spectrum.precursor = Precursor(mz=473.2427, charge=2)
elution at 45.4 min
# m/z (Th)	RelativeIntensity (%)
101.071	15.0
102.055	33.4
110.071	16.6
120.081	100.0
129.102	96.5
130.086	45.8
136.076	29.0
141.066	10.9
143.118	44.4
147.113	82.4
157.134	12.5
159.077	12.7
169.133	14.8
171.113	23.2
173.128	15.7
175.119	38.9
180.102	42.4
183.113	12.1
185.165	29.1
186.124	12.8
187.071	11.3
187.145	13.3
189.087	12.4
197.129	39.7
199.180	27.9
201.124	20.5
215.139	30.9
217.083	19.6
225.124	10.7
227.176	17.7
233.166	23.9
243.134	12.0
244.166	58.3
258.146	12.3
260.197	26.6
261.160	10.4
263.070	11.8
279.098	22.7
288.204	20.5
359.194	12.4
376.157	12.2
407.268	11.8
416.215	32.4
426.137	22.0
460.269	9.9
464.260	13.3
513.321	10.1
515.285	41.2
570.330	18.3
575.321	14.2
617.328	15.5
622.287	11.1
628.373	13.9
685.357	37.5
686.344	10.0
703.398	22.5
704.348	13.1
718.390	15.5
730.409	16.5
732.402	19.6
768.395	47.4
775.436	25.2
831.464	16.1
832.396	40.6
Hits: {"LM[+15.9949]DYFIK": "75%", "IM[+15.9949]DYFIK": "25%"}
Leucine and isoleucine cannot be told apart here.
Labelled peaks, taking the likeliest candidate: 147.113 [y(1)] | 260.197 [y(2)] | 407.268 [y(3)] | 570.330 [y(4)] | 685.357 [y(5)] | 832.396 [y(6)] | 376.157 [b(3)] | 129.102 [y(1)-H2O] | 130.086 [y(1)-NH3] | 768.395 [y(6)-CH4SO] | 197.129 [b(2)-CH4SO] | 622.287 [b(5)-CH4SO] | 426.137 [internal-M[+15.9949]DY] | 120.081 [F immonium] | 136.076 [Y immonium]

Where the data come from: Conditions of this sample: organism: Diploria labyrinthiformis; material: coral nubbin (tissue with skeleton). The enzyme used for digestion was trypsin. The peptides were measured on Orbitrap Fusion Lumos.